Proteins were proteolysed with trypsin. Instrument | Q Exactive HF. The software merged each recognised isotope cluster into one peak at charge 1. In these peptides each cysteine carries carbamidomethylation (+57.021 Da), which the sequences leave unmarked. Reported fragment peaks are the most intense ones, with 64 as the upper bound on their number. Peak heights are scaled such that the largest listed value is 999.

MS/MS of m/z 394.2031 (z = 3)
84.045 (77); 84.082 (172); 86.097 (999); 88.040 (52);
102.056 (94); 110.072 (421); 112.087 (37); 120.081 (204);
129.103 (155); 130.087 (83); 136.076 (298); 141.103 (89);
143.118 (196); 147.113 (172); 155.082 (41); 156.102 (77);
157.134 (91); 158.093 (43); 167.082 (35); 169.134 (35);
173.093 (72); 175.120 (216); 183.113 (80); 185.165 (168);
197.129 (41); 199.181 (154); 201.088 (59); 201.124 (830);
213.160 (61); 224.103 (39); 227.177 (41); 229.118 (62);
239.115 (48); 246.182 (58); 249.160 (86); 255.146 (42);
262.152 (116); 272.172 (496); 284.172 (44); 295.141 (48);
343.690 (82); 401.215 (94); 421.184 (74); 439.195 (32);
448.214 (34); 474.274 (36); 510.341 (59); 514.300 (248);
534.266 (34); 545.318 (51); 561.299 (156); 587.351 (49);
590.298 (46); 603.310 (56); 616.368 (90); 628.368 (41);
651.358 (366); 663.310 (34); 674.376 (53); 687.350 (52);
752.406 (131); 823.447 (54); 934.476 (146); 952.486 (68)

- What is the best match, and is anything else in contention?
  DIEATHIEPR
Probability correct: 99%

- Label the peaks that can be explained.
  84.045 → immonium E-H2O
86.097 → immonium L/I
88.040 → a1
102.056 → immonium E
110.072 → immonium H
112.087 → immonium R-NH3
155.082 → int AT-H2O
158.093 → y1-NH3
173.093 → int AT
175.120 → y1
201.088 → int EA
201.124 → a2
229.118 → b2
239.115 → int TH
255.146 → y2-NH3
272.172 → y2
401.215 → y3
439.195 → int EATH
514.300 → y4
651.358 → y5
752.406 → y6
823.447 → y7
934.476 → y8-H2O
952.486 → y8

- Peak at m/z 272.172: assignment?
  At m/z 272.172 the ion is y2, which denotes the last 2 residues (PR), charge 1+.

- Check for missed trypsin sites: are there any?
  No, none.

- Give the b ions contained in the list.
  b2.

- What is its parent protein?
  Lipid II:glycine glycyltransferase (femX1, A0ABY3Z479), residues 135 to 144.